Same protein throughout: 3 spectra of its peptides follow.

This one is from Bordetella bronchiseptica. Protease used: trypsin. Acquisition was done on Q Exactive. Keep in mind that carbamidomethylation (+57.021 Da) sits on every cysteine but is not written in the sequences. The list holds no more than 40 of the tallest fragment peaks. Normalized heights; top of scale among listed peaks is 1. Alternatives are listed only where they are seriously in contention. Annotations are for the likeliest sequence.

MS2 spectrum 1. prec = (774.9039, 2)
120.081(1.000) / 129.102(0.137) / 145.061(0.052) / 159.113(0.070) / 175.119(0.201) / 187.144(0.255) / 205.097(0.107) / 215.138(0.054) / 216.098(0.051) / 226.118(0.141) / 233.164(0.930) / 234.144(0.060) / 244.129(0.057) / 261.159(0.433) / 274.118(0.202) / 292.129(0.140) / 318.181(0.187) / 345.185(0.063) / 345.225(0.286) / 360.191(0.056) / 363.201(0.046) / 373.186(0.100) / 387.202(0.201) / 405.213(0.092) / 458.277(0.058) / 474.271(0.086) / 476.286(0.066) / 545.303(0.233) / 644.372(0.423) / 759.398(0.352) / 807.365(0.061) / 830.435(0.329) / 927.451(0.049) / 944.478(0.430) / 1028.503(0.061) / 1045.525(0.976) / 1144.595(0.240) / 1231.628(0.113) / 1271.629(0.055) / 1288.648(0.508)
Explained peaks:
120.081 immonium F
145.061 internal GS
175.119 y1
205.097 internal FG
216.098 internal TN
226.118 internal GSV-H2O
233.164 a2
244.129 internal GSV
261.159 b2
274.118 internal FGS-H2O
292.129 internal FGS
318.181 b3
345.225 y3
387.202 b4-H2O
405.213 b4
474.271 y4
545.303 y5
644.372 y6
759.398 y7
830.435 y8
927.451 y9-NH3
944.478 y9
1028.503 y10-NH3
1045.525 y10
1144.595 y11
1231.628 y12
1271.629 y13-NH3
1288.648 y13
Best match: LFGSVTNADVAEGLR
Estimated confidence: 0.99

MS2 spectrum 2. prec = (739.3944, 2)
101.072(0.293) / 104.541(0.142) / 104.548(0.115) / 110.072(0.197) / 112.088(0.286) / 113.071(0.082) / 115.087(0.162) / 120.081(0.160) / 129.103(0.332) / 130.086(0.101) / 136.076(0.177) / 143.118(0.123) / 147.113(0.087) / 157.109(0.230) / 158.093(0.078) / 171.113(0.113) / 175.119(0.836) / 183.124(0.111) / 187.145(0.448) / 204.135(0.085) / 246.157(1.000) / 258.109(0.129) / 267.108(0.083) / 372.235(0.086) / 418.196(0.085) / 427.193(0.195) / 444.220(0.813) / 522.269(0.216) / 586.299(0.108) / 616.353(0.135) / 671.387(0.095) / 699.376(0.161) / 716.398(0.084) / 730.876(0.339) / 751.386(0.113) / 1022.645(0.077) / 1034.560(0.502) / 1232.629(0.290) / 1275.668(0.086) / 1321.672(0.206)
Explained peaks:
112.088 immonium R-NH3
120.081 immonium F
157.109 y1-H2O
158.093 y1-NH3
175.119 y1
246.157 y2
258.109 internal DAA
427.193 b4-NH3
444.220 b4
522.269 y4
586.299 b6
671.387 a7
699.376 b7
730.876 precursor-NH3^2+
1034.560 y9
1232.629 b11
1321.672 y12
Best match: RATDAALKEFEAR
Estimated confidence: 0.99

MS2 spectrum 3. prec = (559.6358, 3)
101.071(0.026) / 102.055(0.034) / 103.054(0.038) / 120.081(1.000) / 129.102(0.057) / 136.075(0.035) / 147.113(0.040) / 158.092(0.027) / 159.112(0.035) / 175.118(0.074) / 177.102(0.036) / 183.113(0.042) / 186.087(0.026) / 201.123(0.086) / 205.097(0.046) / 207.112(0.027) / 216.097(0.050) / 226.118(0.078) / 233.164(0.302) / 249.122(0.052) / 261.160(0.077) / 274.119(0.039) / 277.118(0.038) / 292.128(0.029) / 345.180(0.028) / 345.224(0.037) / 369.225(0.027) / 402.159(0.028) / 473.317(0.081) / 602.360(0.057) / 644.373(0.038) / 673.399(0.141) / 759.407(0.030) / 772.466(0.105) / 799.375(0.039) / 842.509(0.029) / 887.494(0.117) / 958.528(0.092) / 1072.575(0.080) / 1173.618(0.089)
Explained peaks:
102.055 immonium E
120.081 immonium F
129.102 y1-H2O
147.113 y1
158.092 internal NA-CO
177.102 internal FG-CO
183.113 internal VT-H2O
186.087 internal NA
201.123 internal VT
205.097 internal FG
216.097 internal TN
233.164 a2
261.160 b2
274.119 internal FGS-H2O
292.128 internal FGS
402.159 internal TNAD
473.317 y4
602.360 y5
673.399 y6
772.466 y7
887.494 y8
958.528 y9
1072.575 y10
1173.618 y11
Best match: LFGSVTNADVAEGLRK
Estimated confidence: 0.99

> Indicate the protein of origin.
Large ribosomal subunit protein bL9 (rplI, Q7WL32).

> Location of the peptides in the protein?
RATDAALKEFEAR (38-50), LFGSVTNADVAEGLR (89-103), LFGSVTNADVAEGLRK (89-104).

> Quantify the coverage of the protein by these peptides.
29 of 151 amino acid residues (19%).